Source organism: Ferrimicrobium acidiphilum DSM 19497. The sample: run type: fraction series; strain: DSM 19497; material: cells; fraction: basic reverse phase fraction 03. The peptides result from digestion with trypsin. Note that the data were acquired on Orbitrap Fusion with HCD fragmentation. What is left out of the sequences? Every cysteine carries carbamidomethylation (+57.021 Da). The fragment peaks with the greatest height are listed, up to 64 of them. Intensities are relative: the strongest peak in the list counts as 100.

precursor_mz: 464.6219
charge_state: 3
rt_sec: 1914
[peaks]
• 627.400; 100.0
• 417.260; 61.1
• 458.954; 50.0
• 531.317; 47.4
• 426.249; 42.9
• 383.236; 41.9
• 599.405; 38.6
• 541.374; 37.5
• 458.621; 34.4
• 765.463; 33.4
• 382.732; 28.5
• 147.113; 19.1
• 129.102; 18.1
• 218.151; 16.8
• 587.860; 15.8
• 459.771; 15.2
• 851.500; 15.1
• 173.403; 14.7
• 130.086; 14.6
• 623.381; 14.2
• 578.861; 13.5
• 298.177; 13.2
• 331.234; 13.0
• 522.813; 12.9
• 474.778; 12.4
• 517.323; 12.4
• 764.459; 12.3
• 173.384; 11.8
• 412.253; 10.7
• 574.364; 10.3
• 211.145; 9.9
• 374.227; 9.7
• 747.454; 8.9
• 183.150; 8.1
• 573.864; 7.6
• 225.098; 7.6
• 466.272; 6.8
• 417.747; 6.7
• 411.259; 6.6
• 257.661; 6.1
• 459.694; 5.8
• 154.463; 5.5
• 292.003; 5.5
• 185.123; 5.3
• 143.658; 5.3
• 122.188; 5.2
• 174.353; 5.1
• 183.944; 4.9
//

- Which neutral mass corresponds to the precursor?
  1390.844 Da [(m/z − 1.00728) × 3].

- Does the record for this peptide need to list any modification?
  Negative.

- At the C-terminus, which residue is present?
  K, that is, lysine.

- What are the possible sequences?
  RIFPIHSPIIAK
Confidence: 0.99

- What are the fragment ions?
  627.400 -> b5 | 417.260 -> b3 | 458.954 -> prec-NH3 3+ | 531.317 -> b9 2+ | 426.249 -> b7 2+ | 383.236 -> y7 2+ | 599.405 -> a5 | 541.374 -> y5 | 458.621 -> prec-H2O 3+ | 765.463 -> y7 | 382.732 -> b6 2+ | 147.113 -> y1 | 129.102 -> y1-H2O | 218.151 -> y2 | 587.860 -> b10 2+ | 851.500 -> b7 | 130.086 -> y1-NH3 | 623.381 -> b11 2+ | 578.861 -> b10-H2O 2+ | 298.177 -> internal-SPI | 331.234 -> y3 | 474.778 -> b8 2+ | 764.459 -> b6 | 211.145 -> internal-PI | 374.227 -> y7-H2O 2+ | 747.454 -> y7-H2O | 183.150 -> internal-PI-CO | 225.098 -> internal-HS | 411.259 -> internal-SPII | 257.661 -> b4 2+

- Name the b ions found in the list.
  b3, b4, b5, b6, b7, b8, b9, b10 and b11.

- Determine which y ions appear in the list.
  y1, y2, y3, y5 and y7.